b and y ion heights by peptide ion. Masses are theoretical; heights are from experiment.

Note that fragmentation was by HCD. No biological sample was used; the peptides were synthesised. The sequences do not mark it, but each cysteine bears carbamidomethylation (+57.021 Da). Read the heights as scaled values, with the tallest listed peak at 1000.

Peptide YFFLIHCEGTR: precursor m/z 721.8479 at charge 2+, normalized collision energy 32
175.119:82 [y1] 311.139:630 [b2]
333.188:116 [y3] 380.164:242 [y6^2+]
436.706:100 [y7^2+] 458.207:438 [b3]
462.231:51 [y4] 493.248:94 [y8^2+]
555.758:25 [b8^2+] 566.782:258 [y9^2+]
571.292:66 [b4] 622.261:349 [y5]
640.316:111 [y10^2+] 759.320:1000 [y6]
872.404:620 [y7] 985.488:340 [y8]
1110.508:101 [b8] 1132.557:368 [y9]
1279.625:31 [y10]

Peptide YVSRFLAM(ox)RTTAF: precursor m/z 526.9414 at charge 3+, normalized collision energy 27
166.086:237 [y1] 237.123:40 [y2]
253.640:4 [b4^2+] 263.139:81 [b2]
327.174:4 [b5^2+] 350.171:3 [b3]
383.716:7 [b6^2+] 407.200:3 [y7^2+]
419.235:3 [b7^2+] 506.272:8 [b4]
570.803:12 [b9^2+] 595.320:15 [y5]
615.327:15 [y10^2+] 621.327:15 [b10^2+]
653.341:29 [b5] 658.843:1000 [y11^2+]
671.850:120 [b11^2+] 707.369:339 [b12^2+]
708.377:347 [y12^2+] 742.355:28 [y6]
766.425:16 [b6] 813.392:41 [y7]
837.462:6 [b7] 1073.545:4 [y9]

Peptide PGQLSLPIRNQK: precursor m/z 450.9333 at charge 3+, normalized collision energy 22
147.113:35 [y1] 155.081:127 [b2]
275.171:4 [y2] 283.140:204 [b3]
378.230:312 [y6^2+] 396.224:72 [b4]
434.772:55 [y7^2+] 478.288:284 [y8^2+]
481.793:8 [b9^2+] 483.256:100 [b5]
534.830:403 [y9^2+] 538.814:12 [b10^2+]
545.315:26 [y4] 596.340:44 [b6]
598.859:363 [y10^2+] 602.844:40 [b11^2+]
627.370:1000 [y11^2+] 658.399:19 [y5]
755.452:180 [y6] 868.536:8 [y7]
955.568:22 [y8] 1068.652:6 [y9]

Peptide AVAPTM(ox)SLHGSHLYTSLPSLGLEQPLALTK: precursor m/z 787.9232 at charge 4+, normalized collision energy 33
147.113:111 [y1] 171.113:583 [b2]
242.150:182 [b3] 248.160:313 [y2]
321.713:133 [y6^2+] 339.203:27 [b4]
361.245:222 [y3] 385.742:8 [y7^2+]
432.282:211 [y4] 506.806:11 [y9^2+]
528.261:8 [b15^3+] 535.316:10 [y10^2+]
545.366:60 [y5] 557.272:7 [b16^3+]
587.286:8 [b6] 591.858:16 [y11^2+]
603.290:45 [b12^2+] 627.317:6 [b18^3+]
642.419:1000 [y6] 656.328:61 [b19^3+]
659.832:83 [b13^2+] 674.318:15 [b7]
683.901:72 [y13^2+] 713.030:17 [b21^3+]
741.364:175 [b14^2+] 770.477:179 [y7]
787.402:15 [b8] 791.888:74 [b15^2+]
835.404:107 [b16^2+] 891.946:162 [b17^2+]
899.520:338 [y8] 924.461:27 [b9]
940.472:30 [b18^2+] 983.988:106 [b19^2+]
1012.604:73 [y9] 1026.550:18 [y29^3+]
1040.530:23 [b20^2+] 1069.041:123 [b21^2+]
1069.625:311 [y10] 1125.583:14 [b22^2+]
1182.709:24 [y11] 1190.104:13 [b23^2+]
1205.573:14 [b12] 1254.134:14 [b24^2+]
1269.741:26 [y12] 1318.657:21 [b13]
1366.794:37 [y13] 1481.721:16 [b14]
1669.800:7 [b16] 1782.884:13 [b17]